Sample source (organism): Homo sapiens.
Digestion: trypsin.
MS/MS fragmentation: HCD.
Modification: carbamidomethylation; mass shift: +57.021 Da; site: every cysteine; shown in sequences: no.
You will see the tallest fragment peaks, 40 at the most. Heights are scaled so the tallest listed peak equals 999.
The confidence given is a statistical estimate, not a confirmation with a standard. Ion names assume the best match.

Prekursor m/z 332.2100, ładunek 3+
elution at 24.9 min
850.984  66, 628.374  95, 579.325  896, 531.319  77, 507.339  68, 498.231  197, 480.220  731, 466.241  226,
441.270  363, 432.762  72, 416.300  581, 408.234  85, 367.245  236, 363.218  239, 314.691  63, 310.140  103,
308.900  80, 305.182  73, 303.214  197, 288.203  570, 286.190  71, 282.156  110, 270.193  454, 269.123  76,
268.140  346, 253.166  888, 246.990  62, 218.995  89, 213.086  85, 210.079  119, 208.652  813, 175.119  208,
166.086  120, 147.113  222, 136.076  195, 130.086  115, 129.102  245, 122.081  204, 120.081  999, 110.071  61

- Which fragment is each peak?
  129.102: y1-H2O | 130.086: y1-NH3 | 147.113: y1 | 175.119: b3-H2O++ | 208.652: y3++ | 213.086: int PD | 253.166: b2-NH3 | 270.193: b2 | 286.190: y2-NH3 | 303.214: y2 | 310.140: int PPD | 314.691: y5++ | 363.218: y6++ | 367.245: b3 | 416.300: y3 | 441.270: y7++ | 466.241: int RPPD | 579.325: b5 | 628.374: y5

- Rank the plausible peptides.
  LRPPDIRK
Assignment confidence: 0.99

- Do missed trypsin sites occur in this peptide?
  Cleavage was missed after R7, for a total of 1.